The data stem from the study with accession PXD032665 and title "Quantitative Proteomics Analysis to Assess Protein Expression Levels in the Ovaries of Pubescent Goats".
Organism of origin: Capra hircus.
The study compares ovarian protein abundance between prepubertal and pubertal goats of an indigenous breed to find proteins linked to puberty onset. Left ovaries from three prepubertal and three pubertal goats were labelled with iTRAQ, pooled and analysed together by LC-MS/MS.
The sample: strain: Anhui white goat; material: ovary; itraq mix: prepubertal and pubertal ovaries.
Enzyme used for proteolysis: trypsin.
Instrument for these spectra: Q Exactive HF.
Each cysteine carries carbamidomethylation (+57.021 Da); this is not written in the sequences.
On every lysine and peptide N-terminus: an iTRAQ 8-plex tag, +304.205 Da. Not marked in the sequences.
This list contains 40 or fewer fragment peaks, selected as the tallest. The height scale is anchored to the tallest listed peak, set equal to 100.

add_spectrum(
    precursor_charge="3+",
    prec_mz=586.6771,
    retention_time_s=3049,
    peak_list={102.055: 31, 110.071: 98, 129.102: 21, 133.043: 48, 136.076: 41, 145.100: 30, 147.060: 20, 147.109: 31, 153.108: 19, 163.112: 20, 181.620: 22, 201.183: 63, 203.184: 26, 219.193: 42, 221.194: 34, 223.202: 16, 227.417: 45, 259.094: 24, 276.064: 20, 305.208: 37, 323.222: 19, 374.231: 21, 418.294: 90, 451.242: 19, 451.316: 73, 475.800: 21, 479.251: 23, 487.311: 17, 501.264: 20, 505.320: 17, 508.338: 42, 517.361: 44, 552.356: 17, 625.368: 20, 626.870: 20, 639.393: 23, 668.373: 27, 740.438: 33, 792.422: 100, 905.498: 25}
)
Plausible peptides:
1. LVCDLITSTK - very strong
PTMs: only the fixed ones; Intensity explained: 36%; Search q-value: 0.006; Precursor neutral mass: 1757.009 Da; Stretches of unproven order: C3-D4
Assignments:
451.32: y1
552.36: y2
639.39: y3
740.44: y4
418.29: b1
517.36: b2
792.42: b4
905.50: b5
133.04: Imm-C(cam)
305.21: cleaved tag